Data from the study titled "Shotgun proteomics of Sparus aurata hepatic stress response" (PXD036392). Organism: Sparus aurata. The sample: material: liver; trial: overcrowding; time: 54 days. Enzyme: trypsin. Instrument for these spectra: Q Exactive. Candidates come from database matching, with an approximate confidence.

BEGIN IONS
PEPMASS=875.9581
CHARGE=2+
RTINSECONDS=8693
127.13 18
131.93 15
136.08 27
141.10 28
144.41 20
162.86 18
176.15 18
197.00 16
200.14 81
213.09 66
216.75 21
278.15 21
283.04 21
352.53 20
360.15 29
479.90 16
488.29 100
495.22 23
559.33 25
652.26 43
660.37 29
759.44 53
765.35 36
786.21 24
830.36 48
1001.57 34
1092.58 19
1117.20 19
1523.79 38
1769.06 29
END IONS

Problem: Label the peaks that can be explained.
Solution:
488.29: y4
200.14: a2
213.09: int(PD)
759.44: y7
652.26: int(PDFYE)
1523.79: y13
765.35: int(PDFYEI)
1001.57: y9
660.37: y6
360.15: int(PDF)
136.08: Imm-Y
559.33: y5
278.15: y2

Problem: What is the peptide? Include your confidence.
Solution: NIPDFYEIVTAPIMK
Confidence: 99%
Close rivals: none in contention